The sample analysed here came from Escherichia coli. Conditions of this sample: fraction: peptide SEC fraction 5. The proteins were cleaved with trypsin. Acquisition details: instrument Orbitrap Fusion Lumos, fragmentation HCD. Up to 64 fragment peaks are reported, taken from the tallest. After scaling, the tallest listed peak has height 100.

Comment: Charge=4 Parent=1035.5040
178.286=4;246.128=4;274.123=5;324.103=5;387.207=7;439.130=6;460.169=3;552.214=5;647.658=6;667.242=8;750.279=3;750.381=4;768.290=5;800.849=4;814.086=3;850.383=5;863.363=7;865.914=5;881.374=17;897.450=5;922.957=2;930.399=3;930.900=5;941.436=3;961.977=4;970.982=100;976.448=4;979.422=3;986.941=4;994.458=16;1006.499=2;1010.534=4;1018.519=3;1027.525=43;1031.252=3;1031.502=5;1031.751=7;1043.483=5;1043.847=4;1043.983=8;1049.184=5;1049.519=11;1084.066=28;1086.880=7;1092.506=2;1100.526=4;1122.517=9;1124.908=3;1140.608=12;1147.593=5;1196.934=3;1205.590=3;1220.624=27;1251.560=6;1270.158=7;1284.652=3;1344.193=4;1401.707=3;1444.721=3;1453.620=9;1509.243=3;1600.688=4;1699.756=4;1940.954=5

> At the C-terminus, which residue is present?
Lysine, i.e. K.

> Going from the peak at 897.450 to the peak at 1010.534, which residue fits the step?
Taking the difference yields 113.084, in agreement with leucine or isoleucine (L/I), residue mass 113.084.

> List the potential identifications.
* YC[+57.0215]DLDTLLQESDFVC[+57.0215]LILPLTDETHHLFGAEQFAK 99%

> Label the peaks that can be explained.
246.128 (C[+57.0215]L-CO internal); 274.123 (C[+57.0215]L internal); 324.103 (b2); 387.207 (C[+57.0215]LI internal); 439.130 (b3); 460.169 (QESD internal); 552.214 (b4); 647.658 (y17+++); 667.242 (b5); 750.279 (b6-H2O); 750.381 (y7); 768.290 (b6); 814.086 (y21+++); 863.363 (b7-H2O); 865.914 (y15++); 881.374 (b7); 897.450 (y8); 961.977 (y17-H2O++); 970.982 (y17++); 976.448 (b8-H2O); 994.458 (b8); 1006.499 (y26+++); 1010.534 (y9); 1018.519 (y18-H2O++); 1027.525 (y18++); 1031.252 (precursor-NH3++++); 1031.502 (precursor-NH3++++ isotope); 1031.751 (precursor-NH3++++ 2nd isotope); 1049.184 (y27+++); 1049.519 (y27+++ isotope); 1084.066 (y19++); 1086.880 (y28+++); 1122.517 (b9); 1140.608 (y20++); 1147.593 (y10); 1220.624 (y21++); 1251.560 (b10); 1270.158 (y22++); 1284.652 (y11); 1444.721 (y25++); 1453.620 (b12); 1509.243 (y26++); 1600.688 (b13); 1699.756 (b14); 1940.954 (y17)

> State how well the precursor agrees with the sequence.
We calculate m/z 1035.4999, so the error is +4.0 ppm.

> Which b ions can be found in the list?
b2, b3, b4, b5, b6, b7, b8, b9, b10, b12, b13 and b14.